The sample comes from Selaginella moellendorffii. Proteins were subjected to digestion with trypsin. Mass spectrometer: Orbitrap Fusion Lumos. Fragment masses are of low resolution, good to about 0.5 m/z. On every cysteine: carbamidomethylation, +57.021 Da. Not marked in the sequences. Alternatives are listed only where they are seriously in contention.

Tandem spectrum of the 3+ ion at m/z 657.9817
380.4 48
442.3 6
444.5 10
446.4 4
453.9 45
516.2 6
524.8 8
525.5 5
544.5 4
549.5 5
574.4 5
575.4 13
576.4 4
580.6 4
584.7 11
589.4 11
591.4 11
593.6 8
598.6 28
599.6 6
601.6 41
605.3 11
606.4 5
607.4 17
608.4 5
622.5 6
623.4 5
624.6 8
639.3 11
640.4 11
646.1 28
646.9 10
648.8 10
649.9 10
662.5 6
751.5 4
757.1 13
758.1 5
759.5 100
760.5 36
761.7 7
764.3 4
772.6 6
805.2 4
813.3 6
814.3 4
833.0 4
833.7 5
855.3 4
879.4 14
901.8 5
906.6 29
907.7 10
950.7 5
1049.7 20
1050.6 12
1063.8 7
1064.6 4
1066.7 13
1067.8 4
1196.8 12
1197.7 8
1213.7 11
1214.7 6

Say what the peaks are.
m/z 446.4: y4
m/z 575.4: y5
m/z 662.5: y6
m/z 759.5: y7
m/z 380.4: y7 2+
m/z 906.6: y8
m/z 453.9: y8 2+
m/z 757.1: y13 2+
m/z 879.4: y15 2+
m/z 751.5: b6
m/z 1066.7: b9
m/z 1213.7: b10
m/z 607.4: b10 2+
m/z 442.3: b4-H2O
m/z 605.3: b5-H2O
m/z 598.6: b10-H2O 2+
m/z 576.4: y5 isotope
m/z 760.5: y7 isotope
m/z 907.7: y8 isotope
m/z 1067.8: b9 isotope
m/z 1214.7: b10 isotope

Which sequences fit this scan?
1. QSDEYKESVFPSEVTAR	almost certain, 99%

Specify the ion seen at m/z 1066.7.
The ion at m/z 1066.7 is b9, corresponding to the first 9 residues (QSDEYKESV), charge 1+.

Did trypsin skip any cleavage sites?
1; cleavage was missed after K6.

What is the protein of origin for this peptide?
transketolase (SELMODRAFT_161485, D8T6I4), residues 563 to 579 (not unique: other genes encoding it, 1).

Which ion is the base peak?
The peak at m/z 759.5 is assigned to y7, which represents the last 7 residues (PSEVTAR), charge 1+.